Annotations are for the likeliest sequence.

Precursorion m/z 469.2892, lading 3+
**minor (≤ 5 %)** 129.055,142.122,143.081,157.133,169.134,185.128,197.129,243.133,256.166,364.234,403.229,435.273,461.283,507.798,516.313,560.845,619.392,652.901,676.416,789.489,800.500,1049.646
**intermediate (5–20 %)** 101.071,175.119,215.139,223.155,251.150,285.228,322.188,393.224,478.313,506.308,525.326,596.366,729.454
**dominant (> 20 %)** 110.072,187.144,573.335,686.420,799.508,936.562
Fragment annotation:
immonium H	110.072
int AA	143.081
int LA-CO	157.133
y1	175.119
int LA	185.128
a2	187.144
b2-H2O	197.129
b2	215.139
int LH-CO	223.155
int LH	251.150
int LAA	256.166
int ALH	322.188
int LHL	364.234
int AALH	393.224
y3	403.229
int ALHL	435.273
y4	516.313
y9^2	525.326
y10^2	560.845
y5	573.335
y11^2	596.366
y12^2	652.901
y6	686.420
y7	799.508
y8	936.562
y9	1049.646
First choice: TLAALHLLGLVER 99%
PTMs: none
Chemical formula: C64H112N18O17
Error: +0.3 ppm
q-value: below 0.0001
Measured neutral mass: 1404.846 Da

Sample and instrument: Sample from Sordaria macrospora. Cleavage enzyme: trypsin.